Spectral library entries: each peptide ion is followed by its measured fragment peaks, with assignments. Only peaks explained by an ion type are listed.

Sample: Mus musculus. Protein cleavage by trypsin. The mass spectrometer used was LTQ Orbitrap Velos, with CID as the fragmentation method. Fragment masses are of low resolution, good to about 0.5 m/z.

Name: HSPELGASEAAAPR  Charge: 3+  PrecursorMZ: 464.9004
(272.25, 22) y2
(343.33, 51) y3
(346.78, 27) b7^2
(351.55, 10) y7^2
(381.37, 23) b8-H2O^2
(390.23, 17) b8^2
(414.32, 85) y4
(481.30, 28) b10-H2O^2
(485.31, 67) y5
(486.34, 17) y5 iso1
(490.39, 87) b10^2
(516.84, 25) b11-H2O^2
(525.90, 100) b11^2
(561.33, 42) b12^2
(564.25, 14) b5
(614.40, 14) y6
(621.34, 17) b6
(692.40, 37) b7
(693.41, 11) b7 iso1
(761.46, 11) b8-H2O
Chance of being right: 99%

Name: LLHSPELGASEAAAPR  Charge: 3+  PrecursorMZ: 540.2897
(272.29, 12) y2
(343.33, 39) y3
(414.34, 72) y4
(459.97, 22) b9^2
(485.37, 76) y5
(486.39, 13) y5 iso1
(494.37, 12) b10-H2O^2
(559.01, 37) b11-H2O^2
(568.00, 50) b11^2
(594.46, 23) b12-H2O^2
(603.53, 100) b12^2
(614.38, 23) y6
(629.88, 13) b13-H2O^2
(639.09, 59) b13^2
(665.61, 12) b14-H2O^2
(674.56, 18) b14^2
(701.40, 19) y7
(702.52, 11) y7 iso1
(918.69, 15) b9
Chance of being right: 99%

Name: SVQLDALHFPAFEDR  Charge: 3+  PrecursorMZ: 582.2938
(187.15, 2) b2
(315.38, 2) b3
(441.40, 2) y7^2
(509.82, 2) y8^2
(520.48, 31) y13^3
(553.60, 2) y14^3
(602.10, 6) y10^2
(637.32, 2) y5
(659.57, 22) y11^2
(716.15, 47) y12^2
(734.46, 6) y6
(735.62, 3) y6 iso1
(780.22, 100) y13^2
(881.52, 3) y7
Chance of being right: 99%